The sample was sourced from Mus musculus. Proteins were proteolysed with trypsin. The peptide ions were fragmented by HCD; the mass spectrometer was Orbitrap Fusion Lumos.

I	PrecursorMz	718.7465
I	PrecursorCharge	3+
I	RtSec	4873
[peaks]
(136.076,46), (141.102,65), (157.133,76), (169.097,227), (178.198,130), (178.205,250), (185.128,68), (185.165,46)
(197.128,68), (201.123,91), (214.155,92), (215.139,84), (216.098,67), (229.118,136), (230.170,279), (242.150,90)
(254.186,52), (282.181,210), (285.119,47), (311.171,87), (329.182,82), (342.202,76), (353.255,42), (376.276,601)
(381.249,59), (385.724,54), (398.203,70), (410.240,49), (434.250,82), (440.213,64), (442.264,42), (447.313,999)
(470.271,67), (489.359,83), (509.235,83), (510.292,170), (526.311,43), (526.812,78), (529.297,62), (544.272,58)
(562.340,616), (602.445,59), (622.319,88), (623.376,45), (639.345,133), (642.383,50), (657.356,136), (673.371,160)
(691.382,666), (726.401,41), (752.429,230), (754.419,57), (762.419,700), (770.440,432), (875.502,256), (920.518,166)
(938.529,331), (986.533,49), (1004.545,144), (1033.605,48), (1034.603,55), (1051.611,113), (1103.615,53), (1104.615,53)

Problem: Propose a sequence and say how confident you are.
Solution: QLSQSLLPAIVELAEDAK[TMT6plex] [99%]

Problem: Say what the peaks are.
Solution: internal PA-CO = 141.102, internal AI-CO = 157.133, internal PA = 169.097, internal AI = 185.128, internal LS = 201.123, a2 = 214.155, internal SQ = 216.098, internal VE = 229.118, tag ion = 230.170, b2 = 242.150, internal LPA = 282.181, b3-H2O = 311.171, b3 = 329.182, internal IVE = 342.202, y1 = 376.276, internal PAIV = 381.249, b4-NH3 = 440.213, internal QSLL = 442.264, y2 = 447.313, internal PAIVE = 510.292, b5 = 544.272, y3 = 562.340, internal PAIVEL = 623.376, b6-H2O = 639.345, b6 = 657.356, y4-H2O = 673.371, y4 = 691.382, b7-H2O = 752.429, y5 = 762.419, b7 = 770.440, y6 = 875.502, b9-H2O = 920.518, b9 = 938.529, y7-H2O = 986.533, y7 = 1004.545, b10-H2O = 1033.605, b10-H2O isotope = 1034.603, b10 = 1051.611, y8 = 1103.615, y8 isotope = 1104.615

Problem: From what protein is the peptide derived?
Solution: Serine/threonine-protein phosphatase 2A 65 kDa regulatory subunit A alpha isoform (Ppp2r1a, Q76MZ3), residues 399 to 416 (other genes whose proteins hold it: 1).

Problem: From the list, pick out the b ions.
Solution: b2, b3, b5, b6, b7, b9 and b10.

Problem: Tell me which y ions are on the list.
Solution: y1, y2, y3, y4, y5, y6, y7 and y8.

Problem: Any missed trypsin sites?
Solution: There are none.